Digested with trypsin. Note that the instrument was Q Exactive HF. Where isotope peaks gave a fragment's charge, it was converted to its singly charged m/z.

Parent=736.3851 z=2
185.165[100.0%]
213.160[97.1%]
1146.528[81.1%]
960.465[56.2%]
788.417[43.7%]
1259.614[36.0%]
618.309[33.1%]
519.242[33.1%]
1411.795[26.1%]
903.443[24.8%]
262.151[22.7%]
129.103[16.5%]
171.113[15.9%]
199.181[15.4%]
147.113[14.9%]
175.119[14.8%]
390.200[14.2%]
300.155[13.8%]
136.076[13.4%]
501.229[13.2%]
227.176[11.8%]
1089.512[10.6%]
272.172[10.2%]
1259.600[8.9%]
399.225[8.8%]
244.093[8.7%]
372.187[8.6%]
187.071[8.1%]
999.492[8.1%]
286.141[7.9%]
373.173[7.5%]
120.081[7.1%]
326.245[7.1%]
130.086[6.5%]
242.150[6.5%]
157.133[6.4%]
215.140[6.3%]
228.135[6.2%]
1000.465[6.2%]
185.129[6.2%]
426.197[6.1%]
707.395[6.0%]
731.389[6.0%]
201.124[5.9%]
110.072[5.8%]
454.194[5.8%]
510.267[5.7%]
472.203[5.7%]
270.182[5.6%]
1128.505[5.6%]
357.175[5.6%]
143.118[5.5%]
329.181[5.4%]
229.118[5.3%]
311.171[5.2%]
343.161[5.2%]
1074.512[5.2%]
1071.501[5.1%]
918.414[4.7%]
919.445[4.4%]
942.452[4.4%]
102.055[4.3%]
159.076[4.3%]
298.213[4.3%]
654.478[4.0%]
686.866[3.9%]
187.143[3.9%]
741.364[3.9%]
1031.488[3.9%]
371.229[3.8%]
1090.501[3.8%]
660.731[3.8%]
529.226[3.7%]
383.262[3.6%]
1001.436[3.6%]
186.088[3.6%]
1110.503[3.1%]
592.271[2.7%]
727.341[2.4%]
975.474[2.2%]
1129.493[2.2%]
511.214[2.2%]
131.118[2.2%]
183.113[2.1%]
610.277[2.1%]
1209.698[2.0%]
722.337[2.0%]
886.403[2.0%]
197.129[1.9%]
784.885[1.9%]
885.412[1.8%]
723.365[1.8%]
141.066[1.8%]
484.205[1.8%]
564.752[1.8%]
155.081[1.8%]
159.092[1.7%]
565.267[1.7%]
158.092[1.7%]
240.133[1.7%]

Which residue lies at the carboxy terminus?
Lysine [K].

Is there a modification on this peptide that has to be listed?
Yes. What should be reported: deamidation on N7.

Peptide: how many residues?
The peptide has 14 residues.

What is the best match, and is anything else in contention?
VIIGEGN[+0.9840]GIVEQDK [confident]

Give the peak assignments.
102.055  imm(E)
129.103  y1-18
130.086  y1-17
143.118  IG-28 internal
147.113  y1
159.076  GE-28 internal
171.113  IG internal
185.165  a2
187.071  GE internal
199.181  II-28 internal
201.124  VE-28 internal
213.160  b2
227.176  II internal
229.118  VE internal
244.093  QD internal
270.182  GIV internal
286.141  N[+0.9840]GI internal
300.155  IGE internal
326.245  b3
343.161  GN[+0.9840]GI internal
357.175  VEQ internal
372.187  y3-18
373.173  y3-17
383.262  b4
390.200  y3
399.225  GIVE internal
472.203  VEQD internal
501.229  y4-18
519.242  y4
618.309  y5
723.365  b8-18
731.389  y6
788.417  y7
903.443  y8
942.452  y9-18
960.465  y9
1071.501  y10-18
1089.512  y10
1129.493  y11-17
1146.528  y11
1259.614  y12

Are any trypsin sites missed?
No, none.

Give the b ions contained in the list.
b2, b3 and b4.

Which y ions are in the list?
y1, y3, y4, y5, y6, y7, y8, y9, y10, y11 and y12.